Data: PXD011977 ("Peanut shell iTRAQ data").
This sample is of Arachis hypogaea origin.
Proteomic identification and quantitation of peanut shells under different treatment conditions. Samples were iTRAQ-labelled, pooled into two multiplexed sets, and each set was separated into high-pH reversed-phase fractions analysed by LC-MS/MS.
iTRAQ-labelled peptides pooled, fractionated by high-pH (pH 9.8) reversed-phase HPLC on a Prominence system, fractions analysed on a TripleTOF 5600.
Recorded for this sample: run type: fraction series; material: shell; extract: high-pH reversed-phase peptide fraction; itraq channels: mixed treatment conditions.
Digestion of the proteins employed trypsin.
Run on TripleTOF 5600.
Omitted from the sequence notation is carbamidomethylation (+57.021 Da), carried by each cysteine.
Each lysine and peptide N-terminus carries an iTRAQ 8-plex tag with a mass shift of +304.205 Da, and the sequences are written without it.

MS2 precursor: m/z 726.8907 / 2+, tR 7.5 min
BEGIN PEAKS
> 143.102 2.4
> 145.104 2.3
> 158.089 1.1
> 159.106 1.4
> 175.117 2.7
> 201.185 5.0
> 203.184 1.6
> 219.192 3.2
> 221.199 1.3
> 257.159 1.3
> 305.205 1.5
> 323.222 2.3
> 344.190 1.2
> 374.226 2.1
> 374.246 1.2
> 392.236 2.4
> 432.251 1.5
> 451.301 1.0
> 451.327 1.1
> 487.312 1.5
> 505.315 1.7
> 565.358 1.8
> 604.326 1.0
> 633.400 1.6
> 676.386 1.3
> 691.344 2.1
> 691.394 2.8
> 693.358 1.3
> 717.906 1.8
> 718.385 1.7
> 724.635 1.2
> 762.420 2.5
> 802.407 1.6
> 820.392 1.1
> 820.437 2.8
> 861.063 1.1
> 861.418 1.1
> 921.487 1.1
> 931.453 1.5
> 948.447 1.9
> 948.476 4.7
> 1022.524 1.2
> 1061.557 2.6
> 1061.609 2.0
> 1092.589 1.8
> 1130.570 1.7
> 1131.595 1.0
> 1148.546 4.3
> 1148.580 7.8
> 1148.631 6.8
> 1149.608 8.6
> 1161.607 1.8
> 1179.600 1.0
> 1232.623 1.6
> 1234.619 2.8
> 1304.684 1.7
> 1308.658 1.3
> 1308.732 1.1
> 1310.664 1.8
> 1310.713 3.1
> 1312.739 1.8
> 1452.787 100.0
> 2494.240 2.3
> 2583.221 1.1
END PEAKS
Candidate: SIQESTAASVR
Confidence: 0.90
Molecular formula: C53[13C]7H105N18[15N]O22 | Calculated monoisotopic mass: 1451.7887 Da | Explained intensity: 58% | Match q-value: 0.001 | Precursor neutral mass: 1451.767 Da
Fragment ions:
| m/z | ion |
|---|---|
| 175.117 | y1 |
| 432.251 | y4 |
| 604.326 | y6 |
| 948.476 | y9 |
| 1061.557 | y10 |
| 392.236 | b1 |
| 633.400 | b3 |
| 762.420 | b4 |
| 1092.589 | b8 |
| 1179.600 | b9 |
| 158.089 | y1-17 |
| 257.159 | y2-17 |
| 344.190 | y3-17 |
| 802.407 | y8-18 |
| 931.453 | y9-17 |
| 487.312 | b2-18 |
| 1161.607 | b9-18 |
| 717.906 | p-18^2+ |
| 718.385 | p-17^2+ |
| 1452.787 | p |